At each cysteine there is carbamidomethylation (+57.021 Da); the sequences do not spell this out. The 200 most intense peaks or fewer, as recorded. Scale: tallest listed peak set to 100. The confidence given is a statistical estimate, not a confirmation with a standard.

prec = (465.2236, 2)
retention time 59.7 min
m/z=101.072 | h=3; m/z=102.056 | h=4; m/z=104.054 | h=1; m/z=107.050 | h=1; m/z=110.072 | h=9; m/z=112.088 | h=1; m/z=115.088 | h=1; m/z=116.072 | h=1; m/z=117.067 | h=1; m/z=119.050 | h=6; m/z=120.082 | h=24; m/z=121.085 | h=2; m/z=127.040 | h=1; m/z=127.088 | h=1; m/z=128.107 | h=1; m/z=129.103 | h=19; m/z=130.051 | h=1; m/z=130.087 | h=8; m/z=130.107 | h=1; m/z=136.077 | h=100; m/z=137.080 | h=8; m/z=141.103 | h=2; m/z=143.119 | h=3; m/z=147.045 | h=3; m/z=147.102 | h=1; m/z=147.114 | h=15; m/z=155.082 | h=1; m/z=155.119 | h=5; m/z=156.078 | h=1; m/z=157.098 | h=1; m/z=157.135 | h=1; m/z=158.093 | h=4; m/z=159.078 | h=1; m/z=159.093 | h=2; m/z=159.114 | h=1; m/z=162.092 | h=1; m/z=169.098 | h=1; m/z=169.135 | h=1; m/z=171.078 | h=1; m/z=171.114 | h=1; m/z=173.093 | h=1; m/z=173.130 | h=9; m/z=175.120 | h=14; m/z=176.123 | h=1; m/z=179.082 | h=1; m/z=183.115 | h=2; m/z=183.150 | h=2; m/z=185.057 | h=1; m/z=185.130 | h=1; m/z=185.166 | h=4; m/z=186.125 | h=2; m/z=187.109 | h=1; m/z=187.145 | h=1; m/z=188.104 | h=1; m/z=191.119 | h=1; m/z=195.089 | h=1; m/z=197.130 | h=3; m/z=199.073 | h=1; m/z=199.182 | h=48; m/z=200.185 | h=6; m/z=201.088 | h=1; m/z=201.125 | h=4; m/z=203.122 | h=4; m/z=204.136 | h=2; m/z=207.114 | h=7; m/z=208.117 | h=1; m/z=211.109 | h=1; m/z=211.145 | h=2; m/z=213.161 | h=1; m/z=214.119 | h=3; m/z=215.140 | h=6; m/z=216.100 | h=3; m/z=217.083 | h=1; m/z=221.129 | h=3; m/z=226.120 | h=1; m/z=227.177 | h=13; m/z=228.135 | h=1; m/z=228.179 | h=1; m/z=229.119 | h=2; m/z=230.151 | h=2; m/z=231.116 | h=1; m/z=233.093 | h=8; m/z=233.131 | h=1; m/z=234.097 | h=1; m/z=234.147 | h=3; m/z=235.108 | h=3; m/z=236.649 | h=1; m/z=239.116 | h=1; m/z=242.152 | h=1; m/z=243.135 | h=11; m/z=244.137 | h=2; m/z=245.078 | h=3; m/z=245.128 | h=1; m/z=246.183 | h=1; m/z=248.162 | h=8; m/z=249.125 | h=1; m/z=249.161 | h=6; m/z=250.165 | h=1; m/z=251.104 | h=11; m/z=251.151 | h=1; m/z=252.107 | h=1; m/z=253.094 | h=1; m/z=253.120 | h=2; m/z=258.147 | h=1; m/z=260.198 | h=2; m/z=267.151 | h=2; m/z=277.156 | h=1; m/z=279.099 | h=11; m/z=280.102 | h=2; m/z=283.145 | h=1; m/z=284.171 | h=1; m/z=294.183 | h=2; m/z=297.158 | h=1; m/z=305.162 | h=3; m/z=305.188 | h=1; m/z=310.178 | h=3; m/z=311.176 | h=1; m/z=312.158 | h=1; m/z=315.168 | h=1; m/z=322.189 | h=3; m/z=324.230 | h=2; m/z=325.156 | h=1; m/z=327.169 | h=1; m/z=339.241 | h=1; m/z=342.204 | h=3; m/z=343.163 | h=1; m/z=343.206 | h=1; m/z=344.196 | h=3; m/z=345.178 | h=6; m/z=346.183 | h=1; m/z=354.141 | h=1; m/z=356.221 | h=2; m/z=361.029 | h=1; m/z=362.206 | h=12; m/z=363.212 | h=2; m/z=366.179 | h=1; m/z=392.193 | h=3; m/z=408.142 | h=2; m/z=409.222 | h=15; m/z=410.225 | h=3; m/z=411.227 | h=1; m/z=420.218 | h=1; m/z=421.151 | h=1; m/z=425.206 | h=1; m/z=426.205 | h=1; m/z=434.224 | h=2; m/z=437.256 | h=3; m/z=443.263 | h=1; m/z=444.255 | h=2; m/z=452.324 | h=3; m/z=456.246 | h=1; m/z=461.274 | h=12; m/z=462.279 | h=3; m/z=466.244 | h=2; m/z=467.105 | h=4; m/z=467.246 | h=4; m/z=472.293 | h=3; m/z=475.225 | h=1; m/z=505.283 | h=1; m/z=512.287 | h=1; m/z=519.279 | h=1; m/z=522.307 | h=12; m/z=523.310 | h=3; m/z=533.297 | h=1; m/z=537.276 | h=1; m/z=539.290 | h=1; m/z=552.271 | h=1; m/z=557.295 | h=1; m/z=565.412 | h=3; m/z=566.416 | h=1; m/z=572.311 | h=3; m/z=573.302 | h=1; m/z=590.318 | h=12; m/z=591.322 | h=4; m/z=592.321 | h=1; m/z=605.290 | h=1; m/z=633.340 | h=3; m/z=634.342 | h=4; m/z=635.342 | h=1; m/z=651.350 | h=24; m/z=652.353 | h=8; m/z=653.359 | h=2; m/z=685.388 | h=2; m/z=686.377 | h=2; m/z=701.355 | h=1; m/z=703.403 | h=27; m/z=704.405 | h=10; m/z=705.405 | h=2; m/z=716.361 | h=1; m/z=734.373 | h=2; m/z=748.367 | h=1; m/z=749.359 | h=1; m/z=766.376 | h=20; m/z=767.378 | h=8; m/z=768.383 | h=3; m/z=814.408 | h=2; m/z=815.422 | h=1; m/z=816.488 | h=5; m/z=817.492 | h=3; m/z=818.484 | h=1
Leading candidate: YDEISFR, probability 99%
Mass error: +3.9 ppm
Explained intensity: 37%
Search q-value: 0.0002
Protein: Calcium channel YVC1 (YVC1, Q5A2J7)
Position in protein: 336-342
Taxon: Candida albicans
Neutral mass: 928.433 Da
Fragment matches: 175.120 y1 | 322.189 y2 | 409.222 y3 | 522.307 y4 | 651.350 y5 | 766.376 y6 | 279.099 b2 | 408.142 b3 | 158.093 y1-NH3 | 305.162 y2-NH3 | 392.193 y3-NH3 | 505.283 y4-NH3 | 633.340 y5-H2O | 748.367 y6-H2O | 251.104 a2 | 102.056 imm E | 112.088 imm R-NH3 | 120.082 imm F | 136.077 imm Y | 121.085 imm F M+1 | 137.080 imm Y M+1 | 176.123 y1 M+1 | 252.107 a2 M+1 | 280.102 b2 M+1 | 410.225 y3 M+1 | 411.227 y3 M+2 | 523.310 y4 M+1 | 652.353 y5 M+1 | 653.359 y5 M+2 | 767.378 y6 M+1 | 768.383 y6 M+2
Another precursor seems to contribute: IIIEVNTK/2 at m/z 465.29, with 147.114 y1 | 227.177 b2 | 248.162 y2 | 362.206 y3 | 461.274 y4 | 590.318 y5 | 703.403 y6 | 816.488 y7

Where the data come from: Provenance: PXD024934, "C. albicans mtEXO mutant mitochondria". Derived from Candida albicans. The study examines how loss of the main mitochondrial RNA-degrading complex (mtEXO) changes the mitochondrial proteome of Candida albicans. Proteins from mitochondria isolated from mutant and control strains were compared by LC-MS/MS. Experimental condition: material: isolated mitochondria; extract: FASP trypsin digest. The protease used was trypsin. Acquisition: HCD on LTQ Orbitrap Elite.